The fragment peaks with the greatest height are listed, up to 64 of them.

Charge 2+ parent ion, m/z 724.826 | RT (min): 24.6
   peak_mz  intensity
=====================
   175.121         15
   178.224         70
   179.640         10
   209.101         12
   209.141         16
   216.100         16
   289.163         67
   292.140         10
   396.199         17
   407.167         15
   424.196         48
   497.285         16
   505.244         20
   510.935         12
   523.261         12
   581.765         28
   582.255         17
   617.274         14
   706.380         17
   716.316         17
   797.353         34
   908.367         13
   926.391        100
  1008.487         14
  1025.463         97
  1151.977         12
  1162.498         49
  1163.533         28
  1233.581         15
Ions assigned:
175.121 y1 +R
289.163 y2 +N
505.244 y4 +TD
797.353 y6 +YE
926.391 y7 +E
1025.463 y8 +V
1162.498 y9 +H
581.765 y9²⁺
1233.581 y10 +A
617.274 y10²⁺
216.100 b2 +NT
424.196 b4 +AH
523.261 b5 +V
908.367 y7-H2O
407.167 b4-NH3
396.199 a4
716.316 precursor-NH3²⁺
Candidates:
1. NTAHVEYETDNR (99%)
Calculated mass: 1447.6328 Da; Explained intensity: 71%; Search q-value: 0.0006; Termini: one end was not made by the enzyme; Order taken from the database: N1-T2, Y7-E8, T9-D10

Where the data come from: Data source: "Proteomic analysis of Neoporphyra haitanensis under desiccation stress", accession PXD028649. The sample is from Pyropia haitanensis. Freeze-dried thalli lysed in SDT buffer, acetone-precipitated, trypsin-digested, desalted; peptides fractionated and analysed by nano-LC (Easy-nLC 1200, PepMap C18) MS/MS on an Orbitrap Fusion Lumos; label-free quantification. Digestion protease: trypsin. Spectra were recorded on Orbitrap Fusion Lumos using HCD fragmentation.